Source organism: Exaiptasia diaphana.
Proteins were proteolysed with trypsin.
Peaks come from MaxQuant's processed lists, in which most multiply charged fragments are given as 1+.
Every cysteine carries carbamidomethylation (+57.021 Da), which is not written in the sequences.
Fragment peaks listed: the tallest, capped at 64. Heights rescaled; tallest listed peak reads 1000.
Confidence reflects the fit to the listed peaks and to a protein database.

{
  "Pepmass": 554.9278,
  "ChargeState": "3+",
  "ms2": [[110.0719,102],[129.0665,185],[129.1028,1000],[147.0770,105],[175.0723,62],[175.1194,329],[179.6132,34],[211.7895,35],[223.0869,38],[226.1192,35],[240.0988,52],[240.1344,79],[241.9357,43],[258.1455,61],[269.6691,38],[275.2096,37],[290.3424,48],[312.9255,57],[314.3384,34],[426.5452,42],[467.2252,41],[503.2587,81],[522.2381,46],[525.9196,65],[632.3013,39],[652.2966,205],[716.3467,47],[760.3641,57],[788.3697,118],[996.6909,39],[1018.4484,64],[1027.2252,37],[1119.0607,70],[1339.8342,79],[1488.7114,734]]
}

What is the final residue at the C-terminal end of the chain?
R = arginine.

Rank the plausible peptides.
  SSGKEREEQEQAER 99%

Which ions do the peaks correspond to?
y12 (1488.7114); y1 (175.1194); y10^2 (652.2966); y13^2 (788.3697); a2 (147.0770); y4 (503.2587); internal KE-18 (240.1344); y13^3 (525.9196); y8 (1018.4484); b2 (175.0723); internal KE (258.1455); y6 (760.3641); y11^2 (716.3467); y5 (632.3013)